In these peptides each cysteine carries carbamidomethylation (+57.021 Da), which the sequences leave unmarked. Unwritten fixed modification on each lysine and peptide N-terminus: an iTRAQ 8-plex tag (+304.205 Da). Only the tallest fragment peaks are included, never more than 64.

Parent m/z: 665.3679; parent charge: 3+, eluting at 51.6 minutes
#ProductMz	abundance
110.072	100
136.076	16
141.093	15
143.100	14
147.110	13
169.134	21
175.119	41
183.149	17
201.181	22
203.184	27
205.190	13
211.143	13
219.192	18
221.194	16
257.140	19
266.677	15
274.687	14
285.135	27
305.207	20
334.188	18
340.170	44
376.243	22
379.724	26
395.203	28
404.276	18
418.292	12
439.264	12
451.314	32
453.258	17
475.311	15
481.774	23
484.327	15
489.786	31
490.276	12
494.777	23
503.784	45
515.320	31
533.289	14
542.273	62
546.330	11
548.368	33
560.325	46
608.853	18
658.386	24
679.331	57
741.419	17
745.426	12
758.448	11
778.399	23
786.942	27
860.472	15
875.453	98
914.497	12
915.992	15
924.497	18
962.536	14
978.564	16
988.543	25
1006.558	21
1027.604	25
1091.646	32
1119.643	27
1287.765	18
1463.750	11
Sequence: ARPEFTLPVHFYGR
Match confidence: 0.99
Modified residues: only the fixed ones | Chemical formula: C87[13C]7H140N25[15N]O22 | Monoisotopic mass: 1993.0841 Da | Share of listed intensity explained: 62% | Order taken from the database: P3-E4, Y12-G13
Peak assignments: 110.072 is imm H, 875.453 is y7, 542.273 is y4, 679.331 is y5, 560.325 is b7++, 503.784 is b6++, 340.170 is y5++, 175.119 is y1, 1091.646 is a7, 515.320 is b2-NH3, 395.203 is y3, 1119.643 is b7, 285.135 is int HF, 379.724 is b4++, 988.543 is y8, 658.386 is b9++, 494.777 is y8++, 778.399 is y6, 376.243 is b1, 1006.558 is b6, 257.140 is int HF-CO, 608.853 is b8++, 334.188 is int PVH, 453.258 is b5++, 183.149 is int LP-CO, 741.419 is b4-NH3, 978.564 is a6, 136.076 is imm Y, 266.677 is b2++, 211.143 is int LP, 758.448 is b4

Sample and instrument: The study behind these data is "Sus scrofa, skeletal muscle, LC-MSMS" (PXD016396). This one is from Sus scrofa domesticus. Recorded for this sample: run type: fraction series; strain: Duroc x Landrace x Large White crossbred; material: longissimus dorsi skeletal muscle; multiplexed diets: control (1.31% lysine), lysine deficiency (0.83% lysine), lysine rescue, pooled reference; fraction: 14. The digestion used trypsin. Fragmentation was carried out by HCD, with Orbitrap Fusion as the instrument.